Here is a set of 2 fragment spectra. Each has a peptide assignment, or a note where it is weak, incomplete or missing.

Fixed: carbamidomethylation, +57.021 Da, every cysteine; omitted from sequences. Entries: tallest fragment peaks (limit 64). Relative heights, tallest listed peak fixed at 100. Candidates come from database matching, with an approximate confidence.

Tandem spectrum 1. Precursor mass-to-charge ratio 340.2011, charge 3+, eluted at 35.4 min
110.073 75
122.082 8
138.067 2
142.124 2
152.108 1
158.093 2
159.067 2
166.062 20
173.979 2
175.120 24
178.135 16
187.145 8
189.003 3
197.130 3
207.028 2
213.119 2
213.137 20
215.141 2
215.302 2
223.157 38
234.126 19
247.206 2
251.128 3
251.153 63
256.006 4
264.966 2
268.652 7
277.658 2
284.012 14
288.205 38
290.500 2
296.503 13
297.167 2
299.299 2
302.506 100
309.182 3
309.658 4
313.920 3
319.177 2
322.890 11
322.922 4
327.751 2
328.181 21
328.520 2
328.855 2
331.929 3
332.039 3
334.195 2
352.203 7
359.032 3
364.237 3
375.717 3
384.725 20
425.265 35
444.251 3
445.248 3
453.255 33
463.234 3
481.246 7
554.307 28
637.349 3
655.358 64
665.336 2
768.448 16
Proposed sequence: LHLTQ[Deamidated]HLR (prob. 50%) or IHLTQ[Deamidated]HLR (prob. 50%)
Peak labels under the best match:
175.120,y1 +R
288.205,y2 +L
425.265,y3 +H
213.137,y3++
554.307,y4 +Q[Deamidated]
277.658,y4++
655.358,y5 +T
328.181,y5++
768.448,y6 +L
384.725,y6++
453.255,y7++ +H
302.506,y7+++
251.153,b2 +LH
364.237,b3 +L
158.093,y1-NH3
637.349,y5-H2O
319.177,y5-H2O++
375.717,y6-H2O++
444.251,y7-H2O++
223.157,a2
334.195,precursor-H2O+++
187.145,int LT-CO
197.130,int LT-H2O
215.141,int LT
352.203,int HLT
481.246,int HLTQ[Deamidated]
110.073,immonium H

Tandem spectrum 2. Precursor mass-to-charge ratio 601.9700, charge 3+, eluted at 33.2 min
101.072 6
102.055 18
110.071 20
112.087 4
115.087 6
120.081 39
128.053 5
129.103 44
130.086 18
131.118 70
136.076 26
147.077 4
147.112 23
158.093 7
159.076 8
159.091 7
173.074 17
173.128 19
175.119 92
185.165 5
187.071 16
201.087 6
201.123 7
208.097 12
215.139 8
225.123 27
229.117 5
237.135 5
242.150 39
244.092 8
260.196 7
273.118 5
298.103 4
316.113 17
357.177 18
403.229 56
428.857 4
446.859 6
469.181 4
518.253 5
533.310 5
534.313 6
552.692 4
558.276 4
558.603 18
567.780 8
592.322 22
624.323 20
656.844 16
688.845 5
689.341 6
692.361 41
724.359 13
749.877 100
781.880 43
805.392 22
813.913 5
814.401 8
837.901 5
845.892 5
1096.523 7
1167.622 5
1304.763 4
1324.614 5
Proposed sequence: LQDAEIARLM[Oxidation]EDLDR (prob. 99%)
Peak labels:
175.119,y1 +R
403.229,y3 +LD
518.253,y4 +D
567.780,y9++
624.323,y10++ +I
688.845,y11++ +E
724.359,y12++ +A
781.880,y13++ +D
845.892,y14++ +Q
242.150,b2 +LQ
357.177,b3 +D
158.093,y1-NH3
273.118,y2-NH3
592.322,y10-CH4SO++
656.844,y11-CH4SO++
692.361,y12-CH4SO++
749.877,y13-CH4SO++
225.123,b2-NH3
298.103,int DAE-H2O
316.113,int DAE
101.072,immonium Q
102.055,immonium E
112.087,immonium R-NH3
689.341,y11++ iso1

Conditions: The specimen is from Homo sapiens. Proteolysis was carried out with trypsin. These are HCD spectra.